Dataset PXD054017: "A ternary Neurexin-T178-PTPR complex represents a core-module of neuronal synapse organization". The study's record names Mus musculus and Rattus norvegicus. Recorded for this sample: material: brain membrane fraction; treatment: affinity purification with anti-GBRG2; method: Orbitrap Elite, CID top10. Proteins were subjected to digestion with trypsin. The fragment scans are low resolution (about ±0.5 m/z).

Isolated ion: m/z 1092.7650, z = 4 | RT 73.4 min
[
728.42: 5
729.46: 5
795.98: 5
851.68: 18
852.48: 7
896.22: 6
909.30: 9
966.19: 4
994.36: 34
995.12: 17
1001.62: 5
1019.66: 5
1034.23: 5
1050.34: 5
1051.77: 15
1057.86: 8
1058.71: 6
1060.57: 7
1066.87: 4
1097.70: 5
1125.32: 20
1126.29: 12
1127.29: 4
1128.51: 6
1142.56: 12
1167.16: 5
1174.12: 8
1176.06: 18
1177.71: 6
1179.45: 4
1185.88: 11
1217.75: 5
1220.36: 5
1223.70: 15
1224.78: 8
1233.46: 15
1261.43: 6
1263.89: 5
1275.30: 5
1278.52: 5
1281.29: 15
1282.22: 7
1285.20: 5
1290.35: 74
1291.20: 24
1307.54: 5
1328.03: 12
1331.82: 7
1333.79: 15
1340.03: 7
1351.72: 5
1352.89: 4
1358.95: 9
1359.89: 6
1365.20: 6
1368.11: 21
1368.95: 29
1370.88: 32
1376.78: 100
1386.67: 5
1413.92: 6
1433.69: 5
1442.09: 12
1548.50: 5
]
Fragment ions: 728.42: y6, 909.30: y16++, 994.36: y18++ +GI, 1125.32: y20++ +VY, 1233.46: y22++ +NT, 1290.35: y23++ +N, 1368.11: y25++ +GV, 1442.09: y26++ +F, 1142.56: y31+++, 1376.78: y37+++, 1128.51: b10, 1333.79: b24++, 1281.29: y23-H2O++, 1176.06: y21++ or b32+++
Potential peptides:
1. LQEESDLELAKETFGVNNTVYGIDAMN(deam)PSSRDDFTEFGK, 40%
2. LQEESDLELAKETFGVNNTVYGIDAMNPSSRDDFTEFGK as its M+1 isotope, 5%
3. another sequence or form, 55%
Deamidation and a 13C precursor both add about 1 Da.
Observed mass: 4367.031 Da